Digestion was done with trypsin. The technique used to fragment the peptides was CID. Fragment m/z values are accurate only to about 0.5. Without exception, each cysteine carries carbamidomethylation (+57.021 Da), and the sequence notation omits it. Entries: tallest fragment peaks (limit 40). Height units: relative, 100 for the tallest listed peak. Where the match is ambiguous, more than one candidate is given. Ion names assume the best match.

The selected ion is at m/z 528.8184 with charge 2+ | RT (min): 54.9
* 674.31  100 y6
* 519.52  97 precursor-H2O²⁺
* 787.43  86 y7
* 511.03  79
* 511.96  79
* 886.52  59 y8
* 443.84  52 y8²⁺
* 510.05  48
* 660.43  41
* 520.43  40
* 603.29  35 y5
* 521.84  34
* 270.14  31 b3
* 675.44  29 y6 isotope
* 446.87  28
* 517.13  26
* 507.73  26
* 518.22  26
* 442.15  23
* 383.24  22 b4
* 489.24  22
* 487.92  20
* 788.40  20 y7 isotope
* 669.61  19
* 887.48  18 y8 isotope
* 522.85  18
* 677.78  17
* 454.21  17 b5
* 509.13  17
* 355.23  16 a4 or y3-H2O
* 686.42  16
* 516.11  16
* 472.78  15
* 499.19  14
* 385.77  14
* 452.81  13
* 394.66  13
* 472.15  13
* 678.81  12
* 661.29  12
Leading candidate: VAVLADDILK
Confidence: 99%
Modifications: none
Molecular formula: C48H85N11O15
Theoretical neutral mass: 1055.6227 Da
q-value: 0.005
Measured neutral mass: 1055.622 Da
Cleavage: one end was not made by the enzyme
Residues whose order the peaks leave open: V1-A2, D6-K10